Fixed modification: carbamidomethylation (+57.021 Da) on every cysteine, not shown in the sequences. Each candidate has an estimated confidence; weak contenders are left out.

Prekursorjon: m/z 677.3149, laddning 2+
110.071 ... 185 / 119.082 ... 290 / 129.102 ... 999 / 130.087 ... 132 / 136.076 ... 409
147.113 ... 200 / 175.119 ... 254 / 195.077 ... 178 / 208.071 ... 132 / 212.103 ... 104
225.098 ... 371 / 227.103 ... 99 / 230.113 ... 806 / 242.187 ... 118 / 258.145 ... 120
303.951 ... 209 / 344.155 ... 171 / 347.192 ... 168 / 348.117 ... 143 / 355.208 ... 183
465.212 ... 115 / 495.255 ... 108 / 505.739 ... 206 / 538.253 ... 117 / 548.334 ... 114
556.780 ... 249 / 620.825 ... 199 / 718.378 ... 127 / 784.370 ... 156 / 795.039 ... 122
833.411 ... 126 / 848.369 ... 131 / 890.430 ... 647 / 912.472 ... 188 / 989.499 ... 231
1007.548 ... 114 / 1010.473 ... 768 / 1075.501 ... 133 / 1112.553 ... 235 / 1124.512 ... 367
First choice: TQNPENWEHAK (prob. 99%)
Intensity explained: 44%; Backbone bonds with an ion: 5 of 10; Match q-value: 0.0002; Taxon: Mus musculus; Precursor neutral mass: 1352.615 Da; Order taken from the database: T1-Q2, P4-E5, N6-E8, H9-A10
Fragment assignments:
m/z 147.113: y1 +K
m/z 355.208: y3 +HA
m/z 784.370: y6 +NWE
m/z 1010.473: y8 +PE
m/z 505.739: y8^2
m/z 1124.512: y9 +N
m/z 230.113: b2 +TQ
m/z 344.155: b3 +N
m/z 129.102: y1-H2O
m/z 130.087: y1-NH3
m/z 212.103: b2-H2O
m/z 110.071: immonium H

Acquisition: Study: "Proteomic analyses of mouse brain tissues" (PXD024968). This sample is of Mus musculus origin. Protein cleavage by trypsin. Note that the data were acquired on Q Exactive HF with HCD fragmentation.